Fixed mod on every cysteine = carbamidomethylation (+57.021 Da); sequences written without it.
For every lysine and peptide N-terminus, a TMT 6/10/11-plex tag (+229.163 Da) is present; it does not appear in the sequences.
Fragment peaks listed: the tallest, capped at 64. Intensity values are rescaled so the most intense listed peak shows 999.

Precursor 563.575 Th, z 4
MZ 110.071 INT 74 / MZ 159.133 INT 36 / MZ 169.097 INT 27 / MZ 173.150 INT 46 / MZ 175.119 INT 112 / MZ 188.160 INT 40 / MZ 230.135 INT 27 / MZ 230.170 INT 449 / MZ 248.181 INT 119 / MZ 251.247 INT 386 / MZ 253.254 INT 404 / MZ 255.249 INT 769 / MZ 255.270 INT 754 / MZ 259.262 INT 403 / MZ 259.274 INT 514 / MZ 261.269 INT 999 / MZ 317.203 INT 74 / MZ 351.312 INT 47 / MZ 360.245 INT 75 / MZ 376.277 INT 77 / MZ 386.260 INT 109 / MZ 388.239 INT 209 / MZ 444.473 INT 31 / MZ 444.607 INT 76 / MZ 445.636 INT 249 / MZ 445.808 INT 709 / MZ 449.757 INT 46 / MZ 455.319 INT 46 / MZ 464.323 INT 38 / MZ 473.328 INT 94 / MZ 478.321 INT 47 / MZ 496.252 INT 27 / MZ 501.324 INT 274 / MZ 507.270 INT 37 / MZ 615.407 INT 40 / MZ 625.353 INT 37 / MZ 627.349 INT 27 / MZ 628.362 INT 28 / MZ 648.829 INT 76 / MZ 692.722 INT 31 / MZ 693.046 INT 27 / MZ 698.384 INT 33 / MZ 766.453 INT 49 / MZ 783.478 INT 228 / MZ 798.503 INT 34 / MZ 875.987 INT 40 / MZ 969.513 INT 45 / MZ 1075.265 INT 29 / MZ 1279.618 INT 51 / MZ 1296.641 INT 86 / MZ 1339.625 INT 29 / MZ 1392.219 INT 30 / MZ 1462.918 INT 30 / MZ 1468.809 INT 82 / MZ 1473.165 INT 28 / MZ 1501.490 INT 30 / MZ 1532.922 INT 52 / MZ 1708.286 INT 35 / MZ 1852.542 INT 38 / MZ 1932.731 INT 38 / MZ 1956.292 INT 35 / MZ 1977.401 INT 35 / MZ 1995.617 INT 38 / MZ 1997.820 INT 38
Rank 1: SAIPKPGEDDHKNR (prob. 99%)
Elemental formula: C89[13C]12H166N25[15N]3O29 | Calculated mass: 2250.2689 Da | Bonds covered: 8 of 13 | From protein: Reticulocalbin-3 (MGAL_10B092212B, A0A8B6GTW9) | Residues: 45-58 | Protein's organism: Mytilus galloprovincialis | Residues whose order the peaks leave open: P4-K5, P6-E8, H11-N13
Annotated peaks:
- H immonium, 110.071
- y1, 175.119
- intact tag, 230.170
- b1, 317.203
- a2, 360.245
- b2, 388.239
- y5++, 449.757
- a3, 473.328
- b5++, 478.321
- b3, 501.324
- y6++, 507.270
- y9++, 648.829
- y4-NH3, 766.453
- y4, 783.478
- y11++, 875.987
- y9-NH3, 1279.618
- y9, 1296.641
- b10, 1468.809

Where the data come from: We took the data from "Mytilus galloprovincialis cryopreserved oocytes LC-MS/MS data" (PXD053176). The sample analysed here came from Mytilus galloprovincialis. Sample details: material: oocytes; multiplexed conditions: seawater control, DMSO 1.5 M, ethylene glycol 1.5 M, each cryoprotectant with flash freezing or monitored slow freezing; fraction: 5. The peptides come from proteins digested with trypsin. MS instrument: LTQ Orbitrap Elite.